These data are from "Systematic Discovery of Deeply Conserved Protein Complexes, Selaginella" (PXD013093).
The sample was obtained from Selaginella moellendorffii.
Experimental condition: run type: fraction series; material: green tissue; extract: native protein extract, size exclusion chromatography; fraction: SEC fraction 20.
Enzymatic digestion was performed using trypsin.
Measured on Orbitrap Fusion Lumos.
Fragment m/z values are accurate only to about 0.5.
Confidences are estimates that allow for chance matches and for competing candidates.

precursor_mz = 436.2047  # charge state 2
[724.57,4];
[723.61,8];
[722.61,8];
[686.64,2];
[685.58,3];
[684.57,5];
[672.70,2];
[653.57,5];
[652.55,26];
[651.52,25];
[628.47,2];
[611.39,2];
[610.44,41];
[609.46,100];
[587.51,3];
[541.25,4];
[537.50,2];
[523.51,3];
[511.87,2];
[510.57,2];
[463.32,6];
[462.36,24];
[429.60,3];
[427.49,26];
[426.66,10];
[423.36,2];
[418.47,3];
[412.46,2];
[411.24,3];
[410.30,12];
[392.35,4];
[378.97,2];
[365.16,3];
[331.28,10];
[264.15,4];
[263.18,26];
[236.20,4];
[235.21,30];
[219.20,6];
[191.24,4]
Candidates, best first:
1. DFFMSPK (very high, 99%)
Precursor mass error: +0.3 ppm | Matched intensity: 66% | Observed mass: 870.395 Da | Residues whose order the peaks leave open: S5-K7
Annotation:
235.21	a2
263.18	b2
331.28	y3
378.97	y6^2
392.35	b3-H2O
410.30	b3
411.24	b3 13C
427.49	precursor-H2O^2
462.36	y4
463.32	y4 13C
541.25	b4
609.46	y5
610.44	y5 13C